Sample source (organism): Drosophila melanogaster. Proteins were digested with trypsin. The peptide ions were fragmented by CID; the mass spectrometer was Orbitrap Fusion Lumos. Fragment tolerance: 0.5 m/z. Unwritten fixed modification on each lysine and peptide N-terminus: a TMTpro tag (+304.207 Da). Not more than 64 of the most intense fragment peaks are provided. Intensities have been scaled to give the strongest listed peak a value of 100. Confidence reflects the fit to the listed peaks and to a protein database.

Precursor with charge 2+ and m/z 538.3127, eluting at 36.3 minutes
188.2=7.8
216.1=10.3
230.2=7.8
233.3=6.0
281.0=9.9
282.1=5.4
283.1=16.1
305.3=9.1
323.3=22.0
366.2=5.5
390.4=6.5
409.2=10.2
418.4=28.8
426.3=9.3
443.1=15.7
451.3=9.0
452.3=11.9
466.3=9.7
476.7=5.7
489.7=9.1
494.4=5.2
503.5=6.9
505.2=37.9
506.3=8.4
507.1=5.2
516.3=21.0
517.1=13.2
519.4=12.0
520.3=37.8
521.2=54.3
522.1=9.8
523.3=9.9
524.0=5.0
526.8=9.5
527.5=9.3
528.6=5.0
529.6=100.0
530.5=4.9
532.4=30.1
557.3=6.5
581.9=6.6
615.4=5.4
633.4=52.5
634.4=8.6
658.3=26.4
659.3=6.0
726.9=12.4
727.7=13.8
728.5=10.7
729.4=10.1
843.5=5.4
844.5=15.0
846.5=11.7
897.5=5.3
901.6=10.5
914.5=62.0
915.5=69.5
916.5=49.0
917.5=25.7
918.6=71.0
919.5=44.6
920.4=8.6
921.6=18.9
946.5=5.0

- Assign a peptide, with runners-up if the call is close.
  1) LTNPNGR 0.95

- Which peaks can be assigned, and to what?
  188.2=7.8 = ?
216.1=10.3 = ?
230.2=7.8 = ?
233.3=6.0 = ?
281.0=9.9 = ?
282.1=5.4 = ?
283.1=16.1 = ?
305.3=9.1 = ?
323.3=22.0 = ?
366.2=5.5 = ?
390.4=6.5 = a1
409.2=10.2 = ?
418.4=28.8 = b1
426.3=9.3 = ?
443.1=15.7 = y4
451.3=9.0 = ?
452.3=11.9 = ?
466.3=9.7 = ?
476.7=5.7 = ?
489.7=9.1 = ?
494.4=5.2 = ?
503.5=6.9 = ?
505.2=37.9 = ?
506.3=8.4 = ?
507.1=5.2 = ?
516.3=21.0 = ?
517.1=13.2 = ?
519.4=12.0 = b2
520.3=37.8 = ?
521.2=54.3 = ?
522.1=9.8 = ?
523.3=9.9 = ?
524.0=5.0 = ?
526.8=9.5 = ?
527.5=9.3 = ?
528.6=5.0 = ?
529.6=100.0 = p-H2O^2
530.5=4.9 = ?
532.4=30.1 = ?
557.3=6.5 = y5
581.9=6.6 = ?
615.4=5.4 = b3-H2O
633.4=52.5 = b3
634.4=8.6 = b3+i
658.3=26.4 = y6
659.3=6.0 = y6+i
726.9=12.4 = ?
727.7=13.8 = ?
728.5=10.7 = ?
729.4=10.1 = ?
843.5=5.4 = ?
844.5=15.0 = b5
846.5=11.7 = ?
897.5=5.3 = ?
901.6=10.5 = b6
914.5=62.0 = ?
915.5=69.5 = ?
916.5=49.0 = ?
917.5=25.7 = ?
918.6=71.0 = ?
919.5=44.6 = ?
920.4=8.6 = ?
921.6=18.9 = ?
946.5=5.0 = ?

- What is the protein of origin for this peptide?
  Large ribosomal subunit protein eL32 (RpL32, P04359), residues 121 to 127; number of other genes with the same peptide: 1.

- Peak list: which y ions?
  y4, y5 and y6.

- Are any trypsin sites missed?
  Zero.